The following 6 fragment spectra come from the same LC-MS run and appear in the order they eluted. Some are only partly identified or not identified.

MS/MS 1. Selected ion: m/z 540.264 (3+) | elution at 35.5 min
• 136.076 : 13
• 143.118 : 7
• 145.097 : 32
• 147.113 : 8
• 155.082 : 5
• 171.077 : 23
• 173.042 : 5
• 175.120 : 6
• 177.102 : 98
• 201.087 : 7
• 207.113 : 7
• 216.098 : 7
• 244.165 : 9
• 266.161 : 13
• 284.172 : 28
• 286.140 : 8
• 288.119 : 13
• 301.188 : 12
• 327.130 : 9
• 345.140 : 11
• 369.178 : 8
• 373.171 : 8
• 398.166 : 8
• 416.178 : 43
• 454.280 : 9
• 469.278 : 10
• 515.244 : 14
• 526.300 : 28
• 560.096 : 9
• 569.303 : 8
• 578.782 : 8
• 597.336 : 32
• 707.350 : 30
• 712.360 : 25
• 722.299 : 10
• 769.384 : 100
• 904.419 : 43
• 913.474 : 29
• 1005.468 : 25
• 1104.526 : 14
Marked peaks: {"147.113": "y1", "284.172": "y2", "454.280": "y4", "569.303": "y5", "904.419": "y8", "1005.468": "y9", "1104.526": "y10", "216.098": "b2", "345.140": "b3", "416.178": "b4", "515.244": "b5", "266.161": "y2-H2O", "327.130": "b3-H2O", "398.166": "b4-H2O", "286.140": "int DAV", "288.119": "int SEA", "373.171": "int VTGD", "136.076": "Y immonium"}
Possible sequences:
1. [Carbamidomethyl]-ASEAVVTGDYDAVHK, 75%

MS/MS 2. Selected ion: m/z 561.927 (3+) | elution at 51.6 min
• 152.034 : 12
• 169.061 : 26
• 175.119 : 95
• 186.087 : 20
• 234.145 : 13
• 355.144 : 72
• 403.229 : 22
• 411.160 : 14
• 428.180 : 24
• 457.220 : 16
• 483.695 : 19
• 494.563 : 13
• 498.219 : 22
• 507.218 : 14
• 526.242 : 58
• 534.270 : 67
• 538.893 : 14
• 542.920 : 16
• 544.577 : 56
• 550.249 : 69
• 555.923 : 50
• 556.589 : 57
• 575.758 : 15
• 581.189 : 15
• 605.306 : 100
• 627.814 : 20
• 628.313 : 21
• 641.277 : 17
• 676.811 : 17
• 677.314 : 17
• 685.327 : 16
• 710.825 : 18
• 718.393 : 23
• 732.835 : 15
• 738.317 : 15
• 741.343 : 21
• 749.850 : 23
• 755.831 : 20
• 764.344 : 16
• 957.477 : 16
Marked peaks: {"175.119": "y1", "403.229": "y3", "534.270": "y4", "605.306": "y5", "718.393": "y6", "507.218": "y8++", "627.814": "y10++", "685.327": "y11++", "457.220": "y11+++", "749.850": "y12++", "542.920": "y13+++", "186.087": "b2", "483.695": "b8++", "575.758": "b10++", "641.277": "b11++", "498.219": "y8-H2O++", "676.811": "y11-NH3++", "169.061": "b2-NH3", "555.923": "precursor-H2O+++", "628.313": "y10++ iso1", "677.314": "y11-NH3++ iso1"}
Possible sequences:
1. GQEDLKEQLAMVER and a calcium ion in place of two protons (+37.947 Da), position not fixed by the fragments, 90%

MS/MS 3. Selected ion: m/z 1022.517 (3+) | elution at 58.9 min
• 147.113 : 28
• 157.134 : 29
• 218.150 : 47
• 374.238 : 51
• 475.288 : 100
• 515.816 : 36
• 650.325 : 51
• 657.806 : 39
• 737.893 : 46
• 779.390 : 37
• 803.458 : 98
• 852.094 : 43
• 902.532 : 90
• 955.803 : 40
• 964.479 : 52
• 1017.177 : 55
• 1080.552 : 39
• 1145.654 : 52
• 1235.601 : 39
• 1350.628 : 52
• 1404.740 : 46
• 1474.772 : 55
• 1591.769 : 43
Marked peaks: {"147.113": "y1", "218.150": "y2", "374.238": "y3", "475.288": "y4", "803.458": "y7", "902.532": "y8", "515.816": "y9++", "1145.654": "y10", "1474.772": "y13", "737.893": "y13++", "1080.552": "y19++", "650.325": "b6", "1235.601": "b11", "1350.628": "b12", "1591.769": "b14", "964.479": "y17-H2O++", "157.134": "a2"}
Possible sequences:
1. ALQEAHQQTLDDLQAEEDKVNTLTK[Formyl]AK, 85%
Modified residues: formylation on K25 | Residues whose order the peaks leave open: A1-H6, T9-D11, L13-Q14, A15-E17, N21-L23

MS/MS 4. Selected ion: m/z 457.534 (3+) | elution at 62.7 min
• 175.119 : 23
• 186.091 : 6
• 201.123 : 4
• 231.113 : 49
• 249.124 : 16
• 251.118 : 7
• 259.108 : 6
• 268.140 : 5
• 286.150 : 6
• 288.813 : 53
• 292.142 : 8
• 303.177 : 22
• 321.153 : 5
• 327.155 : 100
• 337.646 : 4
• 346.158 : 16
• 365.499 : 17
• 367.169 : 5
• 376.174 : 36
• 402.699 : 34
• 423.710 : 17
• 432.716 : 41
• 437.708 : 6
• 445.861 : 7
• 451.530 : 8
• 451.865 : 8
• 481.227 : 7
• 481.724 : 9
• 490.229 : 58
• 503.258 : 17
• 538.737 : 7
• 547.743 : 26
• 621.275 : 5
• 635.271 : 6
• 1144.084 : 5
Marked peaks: {"175.119": "y1", "303.177": "y2", "376.174": "y6++", "432.716": "y7++", "490.229": "y8++", "327.155": "y8+++", "547.743": "y9++", "365.499": "y9+++", "621.275": "y10++", "286.150": "y2-NH3", "367.169": "y6-H2O++", "423.710": "y7-H2O++", "481.227": "y8-H2O++", "538.737": "y9-H2O++", "259.108": "b2-H2O", "249.124": "a2", "451.530": "precursor-H2O+++", "451.865": "precursor-H2O+++ iso1"}
Possible sequences:
1. EFDDLPLAEQR + a calcium ion in place of two protons (+37.947 Da) (site open), 90%
Protein: Sarcoplasmic/endoplasmic reticulum calcium ATPase 1 (Atp2a1, Q8R429)

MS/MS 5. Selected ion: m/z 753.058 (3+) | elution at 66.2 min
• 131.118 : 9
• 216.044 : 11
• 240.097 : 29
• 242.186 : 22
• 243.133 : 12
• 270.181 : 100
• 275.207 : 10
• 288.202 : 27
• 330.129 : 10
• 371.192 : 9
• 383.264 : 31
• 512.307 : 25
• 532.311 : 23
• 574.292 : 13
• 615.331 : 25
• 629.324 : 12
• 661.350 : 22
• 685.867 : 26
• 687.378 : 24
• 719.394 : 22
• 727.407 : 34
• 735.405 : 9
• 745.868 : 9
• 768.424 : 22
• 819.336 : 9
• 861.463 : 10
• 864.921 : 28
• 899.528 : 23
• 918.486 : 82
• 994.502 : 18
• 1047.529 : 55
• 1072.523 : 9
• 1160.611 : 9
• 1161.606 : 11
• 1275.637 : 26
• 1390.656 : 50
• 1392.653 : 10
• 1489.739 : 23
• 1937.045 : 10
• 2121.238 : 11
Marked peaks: {"275.207": "y2", "532.311": "y4", "661.350": "y5", "861.463": "y7", "918.486": "y8", "1047.529": "y9", "1160.611": "y10", "1275.637": "y11", "1390.656": "y12", "1489.739": "y13", "270.181": "b2", "383.264": "b3", "512.307": "b4", "768.424": "b6", "629.324": "y11-H2O++", "864.921": "y15-NH3++", "242.186": "a2", "243.133": "int LE", "330.129": "int VDD", "371.192": "int LEQ", "1161.606": "y10 iso1"}
Possible sequences:
1. IK[Formyl]LEQQVDDLEGSLEQEKK, 75%
2. [Formyl]-IKLEQQVDDLEGSLEQEKK, 15%

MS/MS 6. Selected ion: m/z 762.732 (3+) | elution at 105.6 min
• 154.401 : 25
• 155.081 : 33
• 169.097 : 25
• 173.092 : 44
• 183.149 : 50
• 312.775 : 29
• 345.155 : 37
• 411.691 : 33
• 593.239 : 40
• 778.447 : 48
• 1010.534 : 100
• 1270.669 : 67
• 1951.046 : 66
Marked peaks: {"778.447": "y6", "1010.534": "y8", "1270.669": "y10", "173.092": "a2", "155.081": "int GP"}
Possible sequences:
1. EASGPINFTVFLTMFGEK[Carbamidomethyl]LK, 20%
2. EASGPINFTVFLTMFGE[Carbamidomethyl]KLK, 15%

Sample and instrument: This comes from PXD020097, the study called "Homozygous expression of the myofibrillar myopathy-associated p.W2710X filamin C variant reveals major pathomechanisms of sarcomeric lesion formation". Sampled organism(s): Mus musculus. Cleaved with trypsin. Which instrument? Q Exactive.